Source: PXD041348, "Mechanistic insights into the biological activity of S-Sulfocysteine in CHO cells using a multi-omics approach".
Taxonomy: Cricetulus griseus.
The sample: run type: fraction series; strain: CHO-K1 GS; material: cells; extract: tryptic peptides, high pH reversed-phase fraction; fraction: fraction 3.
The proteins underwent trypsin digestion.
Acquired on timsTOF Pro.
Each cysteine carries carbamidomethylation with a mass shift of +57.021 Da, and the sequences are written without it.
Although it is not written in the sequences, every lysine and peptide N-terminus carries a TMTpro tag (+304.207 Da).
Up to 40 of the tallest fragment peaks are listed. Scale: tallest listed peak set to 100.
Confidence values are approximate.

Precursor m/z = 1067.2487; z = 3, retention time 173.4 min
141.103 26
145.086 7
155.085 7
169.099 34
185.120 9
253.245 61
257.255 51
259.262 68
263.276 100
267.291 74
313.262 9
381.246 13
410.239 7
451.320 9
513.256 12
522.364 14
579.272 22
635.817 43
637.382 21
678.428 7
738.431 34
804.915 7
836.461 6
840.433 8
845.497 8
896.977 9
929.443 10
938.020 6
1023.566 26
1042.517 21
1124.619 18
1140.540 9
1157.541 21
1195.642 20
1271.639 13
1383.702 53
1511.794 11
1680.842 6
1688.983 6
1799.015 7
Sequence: FCSETIDIIQPALVLATGDLTDAK
Confidence: 99%
Formula: C130[13C]14H237N29[15N]4O45S
Monoisotopic mass: 3198.7343 Da
Error: -3.1 ppm
Source protein: Transmembrane protein 62 (Tmem62, A0A8C2MJF2)
Residues: 81-104
Taxon: Cricetulus griseus
Neutral mass: 3198.724 Da
Assigned peaks: 410.239 = internal IQPA, 451.320 = y1, 522.364 = y2, 637.382 = y3, 738.431 = y4, 929.443 = b5, 1023.566 = y7, 1042.517 = b6, 1124.619 = y8, 1157.541 = b7, 1195.642 = y9, 1383.702 = b9, 1511.794 = b10, 1688.983 = y14, 1799.015 = y15-H2O